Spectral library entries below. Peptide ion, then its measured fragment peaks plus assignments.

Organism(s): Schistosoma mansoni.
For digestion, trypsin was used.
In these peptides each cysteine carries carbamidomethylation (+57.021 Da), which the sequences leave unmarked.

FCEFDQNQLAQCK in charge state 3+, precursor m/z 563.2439
[
120.081[36] <imm. F>
129.102[28] <y1-18>
130.086[10] <y1-17>
136.076[30]
147.113[15] <y1>
155.081[7]
165.102[11]
169.133[7]
173.092[21]
173.128[8]
175.119[11]
185.165[12]
192.103[4]
197.129[4]
199.181[6]
200.140[6]
201.087[9]
226.083[5]
228.135[4]
230.114[4]
237.123[100]
249.160[4]
265.118[31]
276.167[5]
278.154[9]
307.143[24] <y2>
308.106[14] <b2>
317.176[4]
341.147[4]
346.139[10]
378.203[4]
385.188[5]
417.191[9] <y3-18>
418.174[9] <y3-17>
433.187[4]
435.202[4] <y3>
437.149[18] <b3>
489.303[15]
504.281[5]
506.240[32] <y4>
521.250[13]
584.219[5] <b4>
603.282[7]
604.328[8]
613.367[6]
618.345[15]
619.323[18] <y5>
683.353[4]
684.313[7]
699.244[6] <b5>
724.373[5]
732.390[9]
741.384[9]
749.388[45]
750.362[5]
760.404[6]
785.363[9]
844.458[4]
862.470[66]
898.444[10]
935.455[6]
1078.442[5]
1587.556[6]
1587.761[5]
]
Reliability: secure

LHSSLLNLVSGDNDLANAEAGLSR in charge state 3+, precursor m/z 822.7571
[
170.653[2]
173.541[2]
175.119[18] <y1>
193.609[3]
200.140[5] <internal LN-28>
223.156[4] <a2>
228.134[5] <internal LN>
230.078[5] <internal DN>
234.124[4]
243.775[3]
251.151[15] <b2>
252.368[2]
260.088[4] <internal SGD>
261.160[3]
262.152[10] <y2>
262.203[3]
270.145[4]
303.526[8]
338.182[3] <b3>
391.168[3]
394.512[9]
394.544[19]
400.596[3]
402.125[4] <internal GDND>
432.258[18] <y4>
489.157[9]
503.292[33] <y5>
520.292[5] <b5-18>
536.296[4]
538.300[18] <b5>
623.390[5] <a6>
632.336[24] <y6>
635.321[4]
651.384[14] <b6>
703.374[35] <y7>
723.450[4]
744.411[9]
747.417[5] <b7-18>
765.427[64] <b7>
800.393[7] <y8-17>
817.415[77] <y8>
866.042[5]
878.507[53] <b8>
888.359[5]
888.452[100] <y9>
943.634[5]
959.564[7] <b9-18>
977.574[30] <b9>
1001.531[42] <y10>
1002.412[5]
1092.599[7]
1116.563[6] <y11>
1194.090[6]
1230.598[9] <y12>
1282.594[5]
1467.083[6]
1489.680[27] <y15>
1577.947[9]
1578.157[66]
2273.110[12]
]
Reliability: secure

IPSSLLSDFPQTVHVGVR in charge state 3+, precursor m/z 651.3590
[
136.075[7]
143.118[5]
147.113[4]
157.097[9] <internal VG>
167.082[3] <internal PS-18>
173.128[8] <internal SL-28>
175.119[16] <y1>
183.149[8] <a2>
185.092[9] <internal PS>
199.181[4]
201.123[7] <internal SL>
209.140[6] <internal VH-28>
211.144[6] <b2>
215.139[2]
221.128[19]
226.118[12] <internal PQ>
237.135[8] <internal VH>
244.166[2]
249.123[13]
254.114[14] <internal PSS-18>
270.144[8] <internal SSL-18>
272.124[9] <internal PSS>
288.156[3] <internal SSL>
314.208[3] <internal SLL>
316.151[7] <internal LSD>
317.176[5]
327.166[4] <internal PQT>
331.209[14] <y3>
339.204[3]
357.214[7] <a4>
367.198[9] <b4-18>
385.209[9] <b4>
393.088[2]
430.276[12] <y4>
440.262[3]
470.298[5] <a5>
493.205[5]
498.291[8] <b5>
567.336[41] <y5>
627.384[4]
634.336[4]
639.383[3]
666.405[21] <y6>
689.326[3]
700.352[3]
728.433[13]
767.452[36] <y7>
802.407[2]
852.505[3]
869.474[4]
895.509[19] <y8>
940.510[41]
975.548[6] <y9-17>
982.554[3]
992.564[100] <y9>
1025.544[5]
1097.570[2]
1139.635[13] <y10>
1254.656[10] <y11>
1291.753[4]
1341.684[20] <y12>
1454.791[2] <y13>
1572.346[14]
1573.432[3]
]
Reliability: secure

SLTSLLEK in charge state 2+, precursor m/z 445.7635
[
70.066[9]
72.081[14]
73.048[9]
74.060[5] <imm. T>
80.524[2]
80.527[3]
84.045[6] <imm. E-18>
84.081[16] <imm. K-17>
86.097[88] <imm. L/I>
87.056[11]
91.058[14]
101.071[6]
102.055[2] <imm. E>
110.071[6]
120.081[22]
129.102[20] <y1-18>
130.065[3]
132.081[2]
136.076[15]
147.113[13] <y1>
149.045[2]
157.134[5]
167.055[10]
173.128[100] <a2>
175.119[8]
183.112[4] <b2-18>
187.144[2] <internal LT-28>
189.087[3] <internal TS>
199.181[2]
201.123[19] <b2>
215.138[2] <internal LT>
233.165[3]
240.134[3]
243.134[3] <internal LE>
246.127[3]
258.124[1]
258.145[9] <y2-18>
259.165[7]
261.155[3]
274.121[2]
276.155[9] <y2>
284.160[14] <b3-18>
302.171[12] <b3>
317.176[4]
322.187[2]
341.018[3]
359.028[24]
387.258[2]
389.239[10] <y3>
393.224[5]
397.244[2]
415.255[4] <internal LTSL>
420.228[6]
451.078[2]
502.324[7] <y4>
533.313[4]
579.304[8]
589.357[10] <y5>
690.338[3]
690.403[42] <y6>
700.388[2]
707.361[6]
719.050[43]
778.398[4]
]
Reliability: secure